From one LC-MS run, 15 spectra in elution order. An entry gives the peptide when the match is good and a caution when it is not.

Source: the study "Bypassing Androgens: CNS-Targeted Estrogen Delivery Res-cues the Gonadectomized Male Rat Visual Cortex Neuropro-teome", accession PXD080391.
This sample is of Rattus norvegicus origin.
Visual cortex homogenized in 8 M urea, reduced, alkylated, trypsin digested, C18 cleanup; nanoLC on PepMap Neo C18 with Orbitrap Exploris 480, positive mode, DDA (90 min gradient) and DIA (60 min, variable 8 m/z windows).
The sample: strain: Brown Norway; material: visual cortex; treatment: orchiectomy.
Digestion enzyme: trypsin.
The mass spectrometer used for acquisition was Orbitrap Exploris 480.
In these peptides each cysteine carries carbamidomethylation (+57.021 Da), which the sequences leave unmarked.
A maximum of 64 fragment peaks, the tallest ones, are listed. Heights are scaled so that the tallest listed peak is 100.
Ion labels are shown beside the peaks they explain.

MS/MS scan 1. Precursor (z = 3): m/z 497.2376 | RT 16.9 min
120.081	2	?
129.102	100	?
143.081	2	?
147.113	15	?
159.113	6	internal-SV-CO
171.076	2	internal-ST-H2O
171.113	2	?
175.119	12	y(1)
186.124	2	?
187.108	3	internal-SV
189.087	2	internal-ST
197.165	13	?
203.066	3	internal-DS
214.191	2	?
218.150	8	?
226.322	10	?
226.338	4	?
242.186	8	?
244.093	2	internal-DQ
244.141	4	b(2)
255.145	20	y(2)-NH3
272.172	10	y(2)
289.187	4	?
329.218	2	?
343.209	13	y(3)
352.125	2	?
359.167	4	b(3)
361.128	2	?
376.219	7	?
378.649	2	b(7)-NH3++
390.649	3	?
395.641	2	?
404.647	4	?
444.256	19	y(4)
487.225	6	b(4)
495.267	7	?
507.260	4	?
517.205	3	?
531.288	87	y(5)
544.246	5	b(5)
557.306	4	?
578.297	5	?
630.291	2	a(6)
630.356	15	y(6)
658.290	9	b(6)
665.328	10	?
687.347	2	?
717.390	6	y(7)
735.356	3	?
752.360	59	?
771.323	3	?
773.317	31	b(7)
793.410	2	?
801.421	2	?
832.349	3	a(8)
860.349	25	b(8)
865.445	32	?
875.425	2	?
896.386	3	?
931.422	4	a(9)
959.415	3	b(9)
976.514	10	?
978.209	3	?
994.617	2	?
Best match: SRDQGNDSVSTAPR - firm
Elemental formula: C57H96N22O25
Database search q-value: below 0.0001
Looks chimeric with: KLSSAMSAAK/2 at m/z 497.27, with y(1) 147.113, y(2) 218.150, b(2) 242.186, y(3) 289.187, b(3) 329.218, y(4) 376.219, y(5) 507.260, y(6) 578.297, y(7) 665.328, y(8) 752.360, y(9) 865.445

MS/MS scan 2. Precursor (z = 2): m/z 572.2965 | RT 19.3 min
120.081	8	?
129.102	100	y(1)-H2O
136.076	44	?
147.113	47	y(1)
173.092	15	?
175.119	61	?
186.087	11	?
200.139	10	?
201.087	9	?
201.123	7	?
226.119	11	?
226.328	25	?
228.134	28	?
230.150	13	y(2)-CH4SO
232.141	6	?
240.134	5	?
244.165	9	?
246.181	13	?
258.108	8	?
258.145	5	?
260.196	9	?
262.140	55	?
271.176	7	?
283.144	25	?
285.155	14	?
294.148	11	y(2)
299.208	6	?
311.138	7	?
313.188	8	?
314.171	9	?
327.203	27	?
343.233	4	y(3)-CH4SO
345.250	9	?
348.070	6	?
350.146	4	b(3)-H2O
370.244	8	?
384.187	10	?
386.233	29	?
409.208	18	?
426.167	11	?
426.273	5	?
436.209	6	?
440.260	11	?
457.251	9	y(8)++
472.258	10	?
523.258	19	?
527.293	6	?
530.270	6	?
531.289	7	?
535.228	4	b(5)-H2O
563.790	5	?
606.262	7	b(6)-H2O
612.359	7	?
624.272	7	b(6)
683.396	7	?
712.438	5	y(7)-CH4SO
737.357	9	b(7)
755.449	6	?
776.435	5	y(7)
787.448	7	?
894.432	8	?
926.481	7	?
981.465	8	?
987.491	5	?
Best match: ETHNAAIIM(+15.99)K - good
Elemental formula: C48H82N14O16S
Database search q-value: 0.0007

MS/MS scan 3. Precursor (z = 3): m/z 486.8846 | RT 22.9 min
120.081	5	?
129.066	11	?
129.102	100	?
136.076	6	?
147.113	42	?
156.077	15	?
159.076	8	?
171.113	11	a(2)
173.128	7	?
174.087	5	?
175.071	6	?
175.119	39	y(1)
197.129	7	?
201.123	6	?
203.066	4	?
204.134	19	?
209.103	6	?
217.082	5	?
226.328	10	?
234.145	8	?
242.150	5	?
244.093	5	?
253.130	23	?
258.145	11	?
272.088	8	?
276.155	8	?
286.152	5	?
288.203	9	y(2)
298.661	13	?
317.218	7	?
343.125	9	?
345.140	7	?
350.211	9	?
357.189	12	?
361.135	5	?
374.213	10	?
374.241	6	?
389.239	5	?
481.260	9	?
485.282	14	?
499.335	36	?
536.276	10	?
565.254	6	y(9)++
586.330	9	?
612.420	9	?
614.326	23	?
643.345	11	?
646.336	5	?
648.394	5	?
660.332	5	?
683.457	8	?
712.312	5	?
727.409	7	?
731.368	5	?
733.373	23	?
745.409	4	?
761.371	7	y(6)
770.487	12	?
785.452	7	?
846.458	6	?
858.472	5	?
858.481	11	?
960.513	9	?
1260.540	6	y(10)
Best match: TPMCAHCNQAIR - good
Elemental formula: C57H95N21O18S3
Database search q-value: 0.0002
Looks chimeric with: RAEKELSEQIEK/3 at m/z 487.26, with y(1) 147.113, y(2) 276.155, b(3) 357.189, y(3) 389.239, b(4) 485.282, b(5) 614.326, y(5) 646.336, b(6) 727.409, y(6) 733.373, y(7) 846.458

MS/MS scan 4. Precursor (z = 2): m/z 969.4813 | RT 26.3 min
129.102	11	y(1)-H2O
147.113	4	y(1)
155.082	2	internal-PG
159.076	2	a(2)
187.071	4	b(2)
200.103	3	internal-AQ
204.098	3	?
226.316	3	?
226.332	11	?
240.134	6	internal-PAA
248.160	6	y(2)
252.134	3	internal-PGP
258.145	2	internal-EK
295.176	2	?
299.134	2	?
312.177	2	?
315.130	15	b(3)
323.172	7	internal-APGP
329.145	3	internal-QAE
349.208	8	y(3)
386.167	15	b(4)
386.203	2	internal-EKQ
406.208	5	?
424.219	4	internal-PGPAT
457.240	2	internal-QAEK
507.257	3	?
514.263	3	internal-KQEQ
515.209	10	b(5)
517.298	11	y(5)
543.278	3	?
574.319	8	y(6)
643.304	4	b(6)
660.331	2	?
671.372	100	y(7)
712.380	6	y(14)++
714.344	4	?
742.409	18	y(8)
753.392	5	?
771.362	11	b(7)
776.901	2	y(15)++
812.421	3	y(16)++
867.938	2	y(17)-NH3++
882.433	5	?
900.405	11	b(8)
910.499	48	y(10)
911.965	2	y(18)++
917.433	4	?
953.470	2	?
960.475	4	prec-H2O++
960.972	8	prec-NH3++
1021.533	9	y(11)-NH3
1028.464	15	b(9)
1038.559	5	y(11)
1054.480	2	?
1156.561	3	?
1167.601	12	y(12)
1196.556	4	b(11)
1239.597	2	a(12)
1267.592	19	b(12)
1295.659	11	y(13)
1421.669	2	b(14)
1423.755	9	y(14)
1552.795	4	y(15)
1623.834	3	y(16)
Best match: DAQAEKQEQPAAPGPATTK - firm
Elemental formula: C81H132N24O31
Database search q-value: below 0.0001

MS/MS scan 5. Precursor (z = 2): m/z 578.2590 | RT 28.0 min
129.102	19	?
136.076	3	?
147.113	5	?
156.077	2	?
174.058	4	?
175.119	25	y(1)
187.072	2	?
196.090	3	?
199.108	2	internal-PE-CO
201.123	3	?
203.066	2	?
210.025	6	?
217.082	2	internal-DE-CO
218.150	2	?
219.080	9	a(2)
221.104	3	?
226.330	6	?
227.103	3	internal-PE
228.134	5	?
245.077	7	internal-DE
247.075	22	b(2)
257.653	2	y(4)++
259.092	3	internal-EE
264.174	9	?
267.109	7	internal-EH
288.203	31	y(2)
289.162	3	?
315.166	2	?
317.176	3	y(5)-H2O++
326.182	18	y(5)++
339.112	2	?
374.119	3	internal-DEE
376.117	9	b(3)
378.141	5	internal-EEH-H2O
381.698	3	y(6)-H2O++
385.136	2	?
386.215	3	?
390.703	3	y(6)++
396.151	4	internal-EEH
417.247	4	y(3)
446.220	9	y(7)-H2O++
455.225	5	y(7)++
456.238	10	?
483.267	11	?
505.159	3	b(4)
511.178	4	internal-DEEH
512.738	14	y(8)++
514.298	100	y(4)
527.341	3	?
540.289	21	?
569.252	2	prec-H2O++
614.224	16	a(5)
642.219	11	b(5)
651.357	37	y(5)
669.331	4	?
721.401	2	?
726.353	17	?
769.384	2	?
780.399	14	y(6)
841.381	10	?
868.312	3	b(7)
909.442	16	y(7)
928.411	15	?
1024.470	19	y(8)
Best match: MDEEHPELR - firm
Elemental formula: C47H74N14O18S
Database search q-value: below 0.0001
Looks chimeric with: GGLSDGEGPPGGR/2 at m/z 578.27, with b(3) 228.134, y(3) 289.162, b(4) 315.166, y(4) 386.215, y(5) 483.267, y(6) 540.289, y(7) 669.331, y(8) 726.353, y(9) 841.381, y(10) 928.411

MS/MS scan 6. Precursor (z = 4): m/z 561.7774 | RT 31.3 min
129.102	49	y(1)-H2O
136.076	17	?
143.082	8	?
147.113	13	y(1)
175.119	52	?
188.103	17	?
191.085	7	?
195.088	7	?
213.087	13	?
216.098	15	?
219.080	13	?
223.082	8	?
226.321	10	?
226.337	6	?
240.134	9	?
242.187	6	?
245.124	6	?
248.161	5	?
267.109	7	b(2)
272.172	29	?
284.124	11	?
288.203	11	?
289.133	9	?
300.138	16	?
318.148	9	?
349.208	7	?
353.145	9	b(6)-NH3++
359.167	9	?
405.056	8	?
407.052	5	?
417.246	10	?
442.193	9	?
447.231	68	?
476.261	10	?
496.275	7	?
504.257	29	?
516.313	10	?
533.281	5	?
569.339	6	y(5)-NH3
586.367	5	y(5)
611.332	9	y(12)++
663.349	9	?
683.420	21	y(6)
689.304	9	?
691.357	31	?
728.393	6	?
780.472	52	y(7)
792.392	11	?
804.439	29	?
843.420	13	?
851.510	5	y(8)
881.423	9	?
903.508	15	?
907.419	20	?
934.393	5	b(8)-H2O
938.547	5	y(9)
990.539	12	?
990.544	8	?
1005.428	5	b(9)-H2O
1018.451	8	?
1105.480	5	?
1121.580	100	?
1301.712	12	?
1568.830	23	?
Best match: EHPEQTETAPDASAPPSVRPK - good
Elemental formula: C95H150N28O35
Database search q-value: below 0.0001
Looks chimeric with: NTDEM(+15.99)VELR/2 at m/z 561.76, with y(1) 175.119, b(2) 216.098, y(2) 288.203, y(3) 417.246, y(4) 516.313, y(5) 663.349, y(6) 792.392, y(7) 907.419

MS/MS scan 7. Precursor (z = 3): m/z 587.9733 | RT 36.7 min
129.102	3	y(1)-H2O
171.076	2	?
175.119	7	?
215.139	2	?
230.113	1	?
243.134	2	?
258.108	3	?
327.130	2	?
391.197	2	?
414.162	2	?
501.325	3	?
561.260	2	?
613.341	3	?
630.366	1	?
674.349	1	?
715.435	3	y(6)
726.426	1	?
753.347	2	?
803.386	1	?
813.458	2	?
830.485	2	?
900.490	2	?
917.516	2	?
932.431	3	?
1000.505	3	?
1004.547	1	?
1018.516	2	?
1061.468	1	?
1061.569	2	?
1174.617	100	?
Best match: M(+15.99)QQVESSLQPETLKK - tentative
Looks chimeric with: IEEELGEEAR/2 at m/z 587.78, with y(1) 175.119, b(2) 243.134, y(5) 561.260, y(6) 674.349, y(7) 803.386, y(8) 932.431, y(9) 1061.468

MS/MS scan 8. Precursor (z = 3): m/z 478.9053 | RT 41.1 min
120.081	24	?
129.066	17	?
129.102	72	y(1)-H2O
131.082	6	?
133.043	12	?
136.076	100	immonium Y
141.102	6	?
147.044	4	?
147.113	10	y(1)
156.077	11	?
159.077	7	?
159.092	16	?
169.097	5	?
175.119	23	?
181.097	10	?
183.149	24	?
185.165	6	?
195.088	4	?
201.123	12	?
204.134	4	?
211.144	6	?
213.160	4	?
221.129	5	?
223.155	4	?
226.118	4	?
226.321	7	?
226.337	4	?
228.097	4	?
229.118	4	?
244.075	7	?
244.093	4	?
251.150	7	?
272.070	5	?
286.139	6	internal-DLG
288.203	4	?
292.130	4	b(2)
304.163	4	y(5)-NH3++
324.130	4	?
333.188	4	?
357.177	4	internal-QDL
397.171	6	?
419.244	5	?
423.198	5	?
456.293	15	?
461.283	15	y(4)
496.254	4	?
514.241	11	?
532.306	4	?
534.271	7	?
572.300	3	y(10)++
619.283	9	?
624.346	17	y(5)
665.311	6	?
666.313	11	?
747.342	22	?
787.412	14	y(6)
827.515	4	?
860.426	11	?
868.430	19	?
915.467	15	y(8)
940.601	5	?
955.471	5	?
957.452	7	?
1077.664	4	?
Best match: YQDLGAYYSARK - firm
Elemental formula: C65H95N17O20
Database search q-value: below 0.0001

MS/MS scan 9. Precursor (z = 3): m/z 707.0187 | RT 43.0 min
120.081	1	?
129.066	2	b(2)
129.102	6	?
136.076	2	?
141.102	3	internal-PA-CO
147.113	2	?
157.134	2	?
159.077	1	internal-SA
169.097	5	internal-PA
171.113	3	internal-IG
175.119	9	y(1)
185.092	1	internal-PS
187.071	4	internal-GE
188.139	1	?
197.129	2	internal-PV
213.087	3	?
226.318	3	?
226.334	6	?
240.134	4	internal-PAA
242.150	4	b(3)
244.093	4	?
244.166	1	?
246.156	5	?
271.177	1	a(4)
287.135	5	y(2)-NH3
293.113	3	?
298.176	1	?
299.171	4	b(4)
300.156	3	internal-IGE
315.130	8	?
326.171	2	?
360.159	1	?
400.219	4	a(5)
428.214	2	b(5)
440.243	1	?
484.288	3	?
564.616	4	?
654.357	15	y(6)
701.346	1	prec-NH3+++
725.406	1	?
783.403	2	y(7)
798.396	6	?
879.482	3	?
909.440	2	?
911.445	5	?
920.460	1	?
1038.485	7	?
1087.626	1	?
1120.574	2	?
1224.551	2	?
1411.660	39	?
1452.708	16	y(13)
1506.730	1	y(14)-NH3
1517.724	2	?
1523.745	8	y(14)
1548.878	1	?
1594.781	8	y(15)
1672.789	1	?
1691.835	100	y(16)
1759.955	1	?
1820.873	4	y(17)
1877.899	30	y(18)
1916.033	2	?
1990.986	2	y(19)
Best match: GAIGEPAAPSAREEEPPVGER - firm
Elemental formula: C89H143N27O33
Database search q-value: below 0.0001

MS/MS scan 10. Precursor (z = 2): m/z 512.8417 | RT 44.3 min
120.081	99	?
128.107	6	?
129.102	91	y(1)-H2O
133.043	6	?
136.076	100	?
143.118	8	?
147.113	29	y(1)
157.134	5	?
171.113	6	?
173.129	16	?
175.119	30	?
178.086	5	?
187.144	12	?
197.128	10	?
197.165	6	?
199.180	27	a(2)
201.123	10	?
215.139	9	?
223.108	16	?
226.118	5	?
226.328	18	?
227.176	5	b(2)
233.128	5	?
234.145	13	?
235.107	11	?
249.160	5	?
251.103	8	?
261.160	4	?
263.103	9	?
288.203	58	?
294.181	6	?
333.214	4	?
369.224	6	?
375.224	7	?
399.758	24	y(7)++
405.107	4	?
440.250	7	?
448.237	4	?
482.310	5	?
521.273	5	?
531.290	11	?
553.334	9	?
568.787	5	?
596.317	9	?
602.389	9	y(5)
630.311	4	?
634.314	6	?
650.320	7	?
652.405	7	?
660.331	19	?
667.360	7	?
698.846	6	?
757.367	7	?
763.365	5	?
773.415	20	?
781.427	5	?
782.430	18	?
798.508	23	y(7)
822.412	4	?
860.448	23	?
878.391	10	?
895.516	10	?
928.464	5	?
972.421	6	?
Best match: IIPVDKLVK - good
Elemental formula: C49H89N11O12
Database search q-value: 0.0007

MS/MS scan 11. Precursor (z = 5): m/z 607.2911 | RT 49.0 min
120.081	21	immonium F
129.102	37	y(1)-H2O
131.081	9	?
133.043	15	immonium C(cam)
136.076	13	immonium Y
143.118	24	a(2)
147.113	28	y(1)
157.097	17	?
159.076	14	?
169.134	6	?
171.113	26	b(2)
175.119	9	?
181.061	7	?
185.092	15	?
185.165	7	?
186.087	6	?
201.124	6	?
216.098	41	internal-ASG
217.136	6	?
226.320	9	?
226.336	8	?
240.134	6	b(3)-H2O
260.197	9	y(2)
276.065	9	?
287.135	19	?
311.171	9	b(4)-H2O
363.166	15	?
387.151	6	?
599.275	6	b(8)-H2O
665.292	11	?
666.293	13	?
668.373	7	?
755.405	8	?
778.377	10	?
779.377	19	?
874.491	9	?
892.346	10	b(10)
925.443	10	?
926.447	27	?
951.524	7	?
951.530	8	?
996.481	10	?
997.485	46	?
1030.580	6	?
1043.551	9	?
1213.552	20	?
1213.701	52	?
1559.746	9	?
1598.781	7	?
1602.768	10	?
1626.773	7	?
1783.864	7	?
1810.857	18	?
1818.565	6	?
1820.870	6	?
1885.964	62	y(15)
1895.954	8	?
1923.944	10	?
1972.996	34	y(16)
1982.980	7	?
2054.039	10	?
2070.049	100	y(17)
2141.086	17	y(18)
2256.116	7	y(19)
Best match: VASASGGSCDAPSPFNHRPGRPYCPFIK - good
Elemental formula: C132H198N40O39S2
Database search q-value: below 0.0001

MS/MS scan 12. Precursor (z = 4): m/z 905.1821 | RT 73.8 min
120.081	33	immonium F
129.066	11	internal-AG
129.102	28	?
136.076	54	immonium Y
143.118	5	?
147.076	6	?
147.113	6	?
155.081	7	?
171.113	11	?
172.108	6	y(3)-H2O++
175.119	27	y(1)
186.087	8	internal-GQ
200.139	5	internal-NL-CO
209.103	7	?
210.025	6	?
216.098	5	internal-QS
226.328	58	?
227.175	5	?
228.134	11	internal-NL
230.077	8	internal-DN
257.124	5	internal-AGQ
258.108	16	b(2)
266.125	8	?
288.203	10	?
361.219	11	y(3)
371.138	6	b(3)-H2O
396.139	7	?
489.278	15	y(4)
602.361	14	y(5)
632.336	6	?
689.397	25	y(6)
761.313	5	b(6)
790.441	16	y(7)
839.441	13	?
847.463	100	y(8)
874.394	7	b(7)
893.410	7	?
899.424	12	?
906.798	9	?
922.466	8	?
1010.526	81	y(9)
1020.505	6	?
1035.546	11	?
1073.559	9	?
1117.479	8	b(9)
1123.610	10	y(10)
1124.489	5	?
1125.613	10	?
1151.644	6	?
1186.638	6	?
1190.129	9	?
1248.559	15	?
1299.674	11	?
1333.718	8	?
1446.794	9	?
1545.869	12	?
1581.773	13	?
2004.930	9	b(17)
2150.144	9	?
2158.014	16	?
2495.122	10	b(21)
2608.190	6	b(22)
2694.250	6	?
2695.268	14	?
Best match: EQMEKDIQDNKFIEAGQFNDNLYGTSIQSVR - good
Elemental formula: C155H241N43O55S
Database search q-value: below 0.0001

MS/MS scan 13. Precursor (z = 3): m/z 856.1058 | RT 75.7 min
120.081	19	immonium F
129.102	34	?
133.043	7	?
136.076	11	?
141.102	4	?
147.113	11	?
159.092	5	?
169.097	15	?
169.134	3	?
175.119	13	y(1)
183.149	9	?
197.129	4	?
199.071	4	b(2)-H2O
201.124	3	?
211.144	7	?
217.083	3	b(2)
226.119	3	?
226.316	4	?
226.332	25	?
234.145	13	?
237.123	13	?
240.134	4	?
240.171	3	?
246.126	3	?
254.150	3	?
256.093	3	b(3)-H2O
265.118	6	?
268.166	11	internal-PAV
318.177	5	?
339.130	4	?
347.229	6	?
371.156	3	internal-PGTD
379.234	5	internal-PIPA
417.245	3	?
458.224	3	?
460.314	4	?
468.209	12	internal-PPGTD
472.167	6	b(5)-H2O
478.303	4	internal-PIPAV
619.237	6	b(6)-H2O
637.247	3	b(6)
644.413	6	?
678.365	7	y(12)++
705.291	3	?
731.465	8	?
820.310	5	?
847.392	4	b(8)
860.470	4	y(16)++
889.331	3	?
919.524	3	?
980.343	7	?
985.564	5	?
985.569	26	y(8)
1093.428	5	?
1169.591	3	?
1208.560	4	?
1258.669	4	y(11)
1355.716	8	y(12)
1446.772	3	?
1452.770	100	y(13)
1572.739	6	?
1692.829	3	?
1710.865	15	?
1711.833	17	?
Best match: ESGTDFPIPAVPPGTDPETEKLIR - good
Elemental formula: C114H180N28O39
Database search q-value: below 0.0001

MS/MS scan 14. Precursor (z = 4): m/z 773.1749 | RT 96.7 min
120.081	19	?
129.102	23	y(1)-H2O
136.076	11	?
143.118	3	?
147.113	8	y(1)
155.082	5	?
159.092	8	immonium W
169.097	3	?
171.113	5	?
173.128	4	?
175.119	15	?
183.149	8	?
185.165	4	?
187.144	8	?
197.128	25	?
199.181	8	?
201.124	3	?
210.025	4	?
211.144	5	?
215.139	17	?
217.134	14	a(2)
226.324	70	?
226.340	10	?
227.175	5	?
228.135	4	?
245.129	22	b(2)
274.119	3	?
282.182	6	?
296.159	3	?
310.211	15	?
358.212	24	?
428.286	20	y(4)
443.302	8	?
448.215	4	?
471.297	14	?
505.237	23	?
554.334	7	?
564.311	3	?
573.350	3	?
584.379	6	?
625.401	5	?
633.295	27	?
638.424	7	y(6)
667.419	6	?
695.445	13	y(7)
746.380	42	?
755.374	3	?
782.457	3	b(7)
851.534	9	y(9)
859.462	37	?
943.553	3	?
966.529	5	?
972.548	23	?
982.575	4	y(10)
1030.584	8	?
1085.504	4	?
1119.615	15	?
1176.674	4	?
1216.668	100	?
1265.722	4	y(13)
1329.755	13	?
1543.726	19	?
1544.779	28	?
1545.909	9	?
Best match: MLKPLAQVVSWSQAGVEPSVMGVGPIPAIK - good
Elemental formula: C141H233N35O38S2
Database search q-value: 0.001

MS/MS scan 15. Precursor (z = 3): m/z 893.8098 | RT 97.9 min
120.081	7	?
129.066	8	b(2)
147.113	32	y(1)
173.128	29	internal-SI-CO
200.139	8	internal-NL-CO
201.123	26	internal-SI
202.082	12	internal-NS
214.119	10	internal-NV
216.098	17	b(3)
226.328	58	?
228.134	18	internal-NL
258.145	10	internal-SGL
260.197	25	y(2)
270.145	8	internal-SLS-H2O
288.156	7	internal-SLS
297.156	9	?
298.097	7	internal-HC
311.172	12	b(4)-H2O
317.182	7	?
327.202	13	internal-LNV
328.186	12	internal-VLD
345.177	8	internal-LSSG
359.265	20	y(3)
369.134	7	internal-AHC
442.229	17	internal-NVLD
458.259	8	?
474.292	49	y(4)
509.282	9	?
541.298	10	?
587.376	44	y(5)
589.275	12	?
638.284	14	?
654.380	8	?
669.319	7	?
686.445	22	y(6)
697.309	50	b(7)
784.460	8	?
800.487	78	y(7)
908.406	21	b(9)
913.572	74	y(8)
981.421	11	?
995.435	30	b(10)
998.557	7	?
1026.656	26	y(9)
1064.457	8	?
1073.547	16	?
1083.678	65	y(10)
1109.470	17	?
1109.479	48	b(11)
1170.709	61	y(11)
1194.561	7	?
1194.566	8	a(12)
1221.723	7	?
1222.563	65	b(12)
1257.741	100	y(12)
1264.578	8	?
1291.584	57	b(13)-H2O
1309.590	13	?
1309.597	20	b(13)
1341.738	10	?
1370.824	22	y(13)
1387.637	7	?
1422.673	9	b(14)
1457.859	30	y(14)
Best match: GASIAHCPNSNLSLSSGLLNVLDVLK - firm
Elemental formula: C115H195N33O38S
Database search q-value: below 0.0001